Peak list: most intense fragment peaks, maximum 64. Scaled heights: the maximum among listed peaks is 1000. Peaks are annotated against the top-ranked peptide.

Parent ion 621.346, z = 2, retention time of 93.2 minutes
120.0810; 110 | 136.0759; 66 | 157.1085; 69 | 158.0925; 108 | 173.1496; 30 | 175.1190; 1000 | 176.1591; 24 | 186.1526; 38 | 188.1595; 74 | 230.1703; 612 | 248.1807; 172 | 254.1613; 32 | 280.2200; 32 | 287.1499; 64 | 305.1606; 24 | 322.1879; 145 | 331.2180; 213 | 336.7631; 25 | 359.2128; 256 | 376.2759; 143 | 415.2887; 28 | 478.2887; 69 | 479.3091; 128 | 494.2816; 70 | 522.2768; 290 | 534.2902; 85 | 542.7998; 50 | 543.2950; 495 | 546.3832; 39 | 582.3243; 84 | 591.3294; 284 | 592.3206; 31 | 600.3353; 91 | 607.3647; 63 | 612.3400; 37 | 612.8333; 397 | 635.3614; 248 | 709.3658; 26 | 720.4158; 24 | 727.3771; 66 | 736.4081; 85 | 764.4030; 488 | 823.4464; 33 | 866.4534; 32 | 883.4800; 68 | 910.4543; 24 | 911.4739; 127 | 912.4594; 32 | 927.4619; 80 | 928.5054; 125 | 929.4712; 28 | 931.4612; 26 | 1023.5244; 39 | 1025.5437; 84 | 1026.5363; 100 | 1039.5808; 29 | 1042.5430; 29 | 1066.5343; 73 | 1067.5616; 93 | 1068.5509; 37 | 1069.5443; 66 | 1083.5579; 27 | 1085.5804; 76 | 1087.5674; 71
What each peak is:
175.1190,y1+ +R
331.2180,y2+ +R
478.2887,y3+ +F
720.4158,y5+ +LE
883.4800,y6+ +Y
359.2128,b1+ +[TMT6plex]-E
522.2768,b2+ +Y
635.3614,b3+ +L
764.4030,b4+ +E
911.4739,b5+ +F
534.2902,b6++ +R
157.1085,y1-H2O+
158.0925,y1-NH3+
866.4534,y6-NH3+
494.2816,a2+
607.3647,a3+
736.4081,a4+
612.3400,prec-H2O++
612.8333,prec-NH3++
120.0810,imm. F
136.0759,imm. Y
230.1703,tag ion
Hits:
1. [TMT6plex]-EYLEFRR | tentative
2. [TMT6plex]-EYLERFR | tentative
Neutral mass: 1240.677 Da

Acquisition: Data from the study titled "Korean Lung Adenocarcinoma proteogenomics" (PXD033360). In terms of species, the sample is from Homo sapiens. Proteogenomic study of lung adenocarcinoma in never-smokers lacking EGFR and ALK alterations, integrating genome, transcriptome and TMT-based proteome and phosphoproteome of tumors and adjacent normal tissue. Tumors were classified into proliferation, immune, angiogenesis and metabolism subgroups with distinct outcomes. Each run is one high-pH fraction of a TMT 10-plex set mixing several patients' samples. Sample details: material: lung tissue; clinical group: never-smoker lung adenocarcinoma without EGFR or ALK alteration; extract: tryptic peptides, high-pH reversed-phase fraction, global proteome; fraction: 12. The digesting enzyme was trypsin. These are HCD spectra acquired on Q Exactive.